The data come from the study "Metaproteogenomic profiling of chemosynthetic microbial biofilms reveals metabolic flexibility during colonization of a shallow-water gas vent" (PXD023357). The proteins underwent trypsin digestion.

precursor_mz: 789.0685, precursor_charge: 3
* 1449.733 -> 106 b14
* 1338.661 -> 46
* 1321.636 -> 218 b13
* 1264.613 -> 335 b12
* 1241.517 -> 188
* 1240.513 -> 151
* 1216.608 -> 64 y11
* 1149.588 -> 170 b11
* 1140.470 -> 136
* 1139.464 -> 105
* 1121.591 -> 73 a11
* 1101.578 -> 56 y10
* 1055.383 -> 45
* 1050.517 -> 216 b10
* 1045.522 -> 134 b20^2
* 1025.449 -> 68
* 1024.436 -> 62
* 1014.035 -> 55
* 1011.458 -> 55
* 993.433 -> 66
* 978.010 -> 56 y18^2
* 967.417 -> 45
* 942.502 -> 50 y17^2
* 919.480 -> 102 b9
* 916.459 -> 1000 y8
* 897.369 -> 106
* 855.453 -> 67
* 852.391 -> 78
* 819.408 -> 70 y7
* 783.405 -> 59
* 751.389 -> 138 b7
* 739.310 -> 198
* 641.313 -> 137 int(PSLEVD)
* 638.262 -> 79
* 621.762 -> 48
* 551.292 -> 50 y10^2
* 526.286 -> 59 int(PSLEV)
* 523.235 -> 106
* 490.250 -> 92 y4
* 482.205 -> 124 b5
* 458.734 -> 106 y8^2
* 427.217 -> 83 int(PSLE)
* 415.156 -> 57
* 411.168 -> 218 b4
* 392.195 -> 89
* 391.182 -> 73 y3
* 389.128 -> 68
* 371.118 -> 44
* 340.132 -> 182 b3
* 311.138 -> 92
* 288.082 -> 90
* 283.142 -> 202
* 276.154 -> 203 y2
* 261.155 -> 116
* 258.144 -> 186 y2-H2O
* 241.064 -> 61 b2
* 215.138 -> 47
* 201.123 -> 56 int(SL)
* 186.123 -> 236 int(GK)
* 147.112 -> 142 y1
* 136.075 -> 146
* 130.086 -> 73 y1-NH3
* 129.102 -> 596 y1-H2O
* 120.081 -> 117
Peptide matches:
1. C[Pyro-carbamidomethyl]PVAAIRPAMVDGKPSLEVDEK, likely, 75%
Precursor neutral mass: 2364.184 Da